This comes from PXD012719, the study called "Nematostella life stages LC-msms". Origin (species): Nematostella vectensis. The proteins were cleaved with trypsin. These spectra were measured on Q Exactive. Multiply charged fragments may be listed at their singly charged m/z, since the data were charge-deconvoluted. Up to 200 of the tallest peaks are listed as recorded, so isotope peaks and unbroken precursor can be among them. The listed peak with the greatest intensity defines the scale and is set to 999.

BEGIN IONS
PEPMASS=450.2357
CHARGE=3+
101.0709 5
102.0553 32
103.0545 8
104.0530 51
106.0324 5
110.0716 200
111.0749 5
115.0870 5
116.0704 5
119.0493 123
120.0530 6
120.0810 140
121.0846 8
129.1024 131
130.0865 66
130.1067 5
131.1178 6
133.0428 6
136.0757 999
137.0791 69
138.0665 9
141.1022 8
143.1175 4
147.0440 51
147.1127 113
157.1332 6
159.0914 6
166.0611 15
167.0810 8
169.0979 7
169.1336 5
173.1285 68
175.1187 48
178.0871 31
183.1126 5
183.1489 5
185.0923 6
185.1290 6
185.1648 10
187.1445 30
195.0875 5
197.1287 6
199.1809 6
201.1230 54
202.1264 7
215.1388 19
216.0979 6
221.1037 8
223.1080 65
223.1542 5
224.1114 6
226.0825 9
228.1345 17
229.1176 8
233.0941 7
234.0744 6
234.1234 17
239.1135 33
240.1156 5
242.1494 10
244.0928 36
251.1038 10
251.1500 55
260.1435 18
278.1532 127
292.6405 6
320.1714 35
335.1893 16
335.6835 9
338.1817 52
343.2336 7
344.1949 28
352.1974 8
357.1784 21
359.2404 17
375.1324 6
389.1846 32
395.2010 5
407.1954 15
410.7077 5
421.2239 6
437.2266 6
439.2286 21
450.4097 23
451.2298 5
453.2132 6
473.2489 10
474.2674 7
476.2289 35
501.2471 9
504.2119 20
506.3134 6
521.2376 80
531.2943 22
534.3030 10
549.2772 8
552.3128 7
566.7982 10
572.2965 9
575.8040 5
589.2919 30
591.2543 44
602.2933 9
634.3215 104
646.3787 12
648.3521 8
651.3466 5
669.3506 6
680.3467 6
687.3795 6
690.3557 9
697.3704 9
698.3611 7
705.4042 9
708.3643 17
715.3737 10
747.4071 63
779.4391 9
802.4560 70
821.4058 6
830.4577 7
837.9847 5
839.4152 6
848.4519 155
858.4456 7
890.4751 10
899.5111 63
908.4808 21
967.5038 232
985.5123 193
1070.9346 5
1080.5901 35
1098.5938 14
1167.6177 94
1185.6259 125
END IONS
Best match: YSLHTLLNEMK
P(correct): 99%
PTMs: none
Calculated mass: 1347.6857 Da
Precursor error: -0.3 ppm
Taxon: Nematostella vectensis
Measured neutral mass: 1347.685 Da
Order taken from the database: none
Peak labels: y1 at 147.1127; y2 at 278.1532; y3 at 407.1954; y4 at 521.2376; y5 at 634.3215; y6 at 747.4071; y7 at 848.4519; y8 at 985.5123; y9 at 1098.5938; y10 at 1185.6259; b2 at 251.1038; b4 at 501.2471; b5 at 602.2933; b6 at 715.3737; y1-H2O at 129.1024; y1-NH3 at 130.0865; y2-H2O at 260.1435; y3-H2O at 389.1846; y4-NH3 at 504.2119; y8-H2O at 967.5038; y9-H2O at 1080.5901; y10-H2O at 1167.6177; b2-H2O at 233.0941; b6-H2O at 697.3704; a2 at 223.1080; a4 at 473.2489; a6 at 687.3795; internal-SL-CO at 173.1285; internal-SL-H2O at 183.1126; internal-TL-CO at 187.1445; internal-TL-H2O at 197.1287; internal-SL at 201.1230; internal-TL at 215.1388; internal-NE-CO at 216.0979; internal-HT-H2O at 221.1037; internal-LH-CO at 223.1542; internal-NE-H2O at 226.0825; internal-LN at 228.1345; internal-HT at 239.1135; internal-NE at 244.0928; internal-LH at 251.1500; internal-SLH-H2O at 320.1714; internal-SLH at 338.1817; internal-LHT at 352.1974; internal-LNE at 357.1784; internal-NEM at 375.1324; internal-SLHT at 439.2286; E immonium at 102.0553; M immonium at 104.0530; H immonium at 110.0716; Y immonium at 136.0757; H immonium isotope at 111.0749; y1-H2O isotope at 130.1067; Y immonium isotope at 137.0791; internal-SL isotope at 202.1264; a2 isotope at 224.1114; internal-HT isotope at 240.1156